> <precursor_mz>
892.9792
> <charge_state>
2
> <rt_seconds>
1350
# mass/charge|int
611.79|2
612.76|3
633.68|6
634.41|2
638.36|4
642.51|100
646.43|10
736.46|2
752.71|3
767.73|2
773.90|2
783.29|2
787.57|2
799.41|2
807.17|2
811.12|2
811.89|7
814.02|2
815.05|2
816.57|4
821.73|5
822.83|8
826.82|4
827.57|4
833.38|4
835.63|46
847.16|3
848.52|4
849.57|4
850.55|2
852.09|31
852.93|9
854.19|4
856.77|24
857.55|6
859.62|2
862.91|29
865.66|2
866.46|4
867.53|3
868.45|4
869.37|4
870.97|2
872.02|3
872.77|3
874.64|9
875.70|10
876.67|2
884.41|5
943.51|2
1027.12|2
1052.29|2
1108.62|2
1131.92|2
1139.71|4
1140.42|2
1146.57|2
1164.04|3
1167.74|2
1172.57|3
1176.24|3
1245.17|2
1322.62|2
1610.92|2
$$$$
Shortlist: {"DGTLDPVIGRDKEITR": "98%"}
Molecular formula: C75H129N23O27
Precursor error: +0.6 ppm
Intensity explained: 38%
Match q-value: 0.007
Taxon: Staphylococcus aureus
Fragment ions: y11²⁺ (642.51) | y15²⁺ (835.63) | y5 (646.43) | b9 (868.45) | b11 (1139.71) | y14²⁺ (807.17) | b15 (1610.92)

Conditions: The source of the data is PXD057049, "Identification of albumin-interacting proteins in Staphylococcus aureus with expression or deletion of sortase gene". The sample was sourced from Staphylococcus aureus. The sample: genotype: wild type; treatment: albumin bait; extract: albumin pull-down. Digested with trypsin. Recorded with CID fragmentation (instrument: LTQ Orbitrap Elite). The fragment scans are low resolution (about ±0.5 m/z).